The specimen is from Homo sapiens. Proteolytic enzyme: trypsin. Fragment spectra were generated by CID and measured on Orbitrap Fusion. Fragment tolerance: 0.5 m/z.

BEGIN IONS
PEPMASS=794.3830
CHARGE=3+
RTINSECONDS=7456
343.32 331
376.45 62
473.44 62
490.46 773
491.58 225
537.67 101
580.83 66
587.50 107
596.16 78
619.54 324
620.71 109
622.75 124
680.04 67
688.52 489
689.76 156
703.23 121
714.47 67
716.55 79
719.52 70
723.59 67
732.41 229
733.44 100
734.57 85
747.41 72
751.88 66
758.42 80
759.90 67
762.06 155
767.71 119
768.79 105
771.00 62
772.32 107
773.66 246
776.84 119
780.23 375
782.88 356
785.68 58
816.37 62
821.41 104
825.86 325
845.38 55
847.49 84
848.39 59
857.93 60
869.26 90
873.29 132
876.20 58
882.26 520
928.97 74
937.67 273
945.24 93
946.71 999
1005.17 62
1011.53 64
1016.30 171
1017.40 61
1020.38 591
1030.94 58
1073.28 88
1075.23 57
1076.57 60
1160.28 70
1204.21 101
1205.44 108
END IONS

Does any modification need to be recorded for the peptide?
Yes, modified as follows: a TMT 6/10/11-plex tag on the N-terminus, carbamidomethylation on C6 and carbamidomethylation on C12.

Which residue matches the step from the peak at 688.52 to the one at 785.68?
The gap amounts to 97.16; the matching residue is proline (P) at residue mass 97.05.

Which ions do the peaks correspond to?
343.32: y3, 490.46: y4, 619.54: y5, 732.41: y6, 847.49: y15(2+), 587.50: b3, 688.52: b4, 785.68: b5, 580.83: b9(2+), 825.86: b13(2+), 882.26: b14(2+), 946.71: b15(2+), 1020.38: b16(2+), 714.47: y6-H2O, 680.04: b11-H2O(2+), 873.29: b14-H2O(2+), 937.67: b15-H2O(2+), 491.58: y4 13C, 620.71: y5 13C, 733.44: y6 13C

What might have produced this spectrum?
[TMT6plex]-VEETPC[Carbamidomethyl]AGSTDC[Carbamidomethyl]ILEFPAR
Chance of being right: 0.99

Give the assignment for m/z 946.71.
The ion at m/z 946.71 is b15(2+), corresponding to the first 15 residues (VEETPCAGSTDCILE), charge 2+.